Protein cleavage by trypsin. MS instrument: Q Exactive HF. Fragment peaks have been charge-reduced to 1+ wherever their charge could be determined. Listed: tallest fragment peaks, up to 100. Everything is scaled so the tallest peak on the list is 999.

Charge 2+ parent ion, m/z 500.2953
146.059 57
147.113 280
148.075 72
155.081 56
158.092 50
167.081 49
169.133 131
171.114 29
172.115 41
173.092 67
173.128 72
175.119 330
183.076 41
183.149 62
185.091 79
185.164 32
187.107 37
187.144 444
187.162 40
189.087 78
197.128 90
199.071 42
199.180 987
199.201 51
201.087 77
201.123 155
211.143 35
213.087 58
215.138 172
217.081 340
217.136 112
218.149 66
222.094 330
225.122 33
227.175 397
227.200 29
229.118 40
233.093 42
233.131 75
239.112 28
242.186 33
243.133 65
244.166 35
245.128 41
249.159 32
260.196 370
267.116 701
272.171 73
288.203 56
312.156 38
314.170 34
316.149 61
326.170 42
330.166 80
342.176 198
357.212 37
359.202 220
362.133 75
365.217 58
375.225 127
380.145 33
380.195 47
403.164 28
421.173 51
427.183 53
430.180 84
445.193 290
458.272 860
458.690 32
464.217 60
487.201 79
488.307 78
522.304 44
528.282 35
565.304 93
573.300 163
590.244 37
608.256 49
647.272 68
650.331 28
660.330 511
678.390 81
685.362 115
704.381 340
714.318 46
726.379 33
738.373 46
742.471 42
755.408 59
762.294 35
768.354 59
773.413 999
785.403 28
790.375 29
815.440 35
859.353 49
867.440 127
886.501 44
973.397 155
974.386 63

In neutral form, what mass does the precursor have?
Evaluating 2 × (m/z − 1.00728) gives 998.576 Da.

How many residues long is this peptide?
9 residues long.

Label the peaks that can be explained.
175.119 = y1 +R, 359.202 = y3 +PS, 458.272 = y4 +V, 573.300 = y5 +D, 660.330 = y6 +S, 773.413 = y7 +I, 886.501 = y8 +I, 227.175 = b2 +II, 158.092 = y1-NH3, 342.176 = y3-NH3, 755.408 = y7-H2O, 199.180 = a2, 312.156 = int. DVP, 316.149 = int. ISD

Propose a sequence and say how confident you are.
IIISDVPSR
Probability: 0.99
Also possible: none in contention

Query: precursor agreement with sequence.
We calculate m/z 500.2953, so the error is 0.0 ppm.

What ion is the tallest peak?
Assignment for m/z 773.413: y7, i.e. the last 7 residues (ISDVPSR), charge 1+.

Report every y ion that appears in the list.
y1, y3, y4, y5, y6, y7 and y8.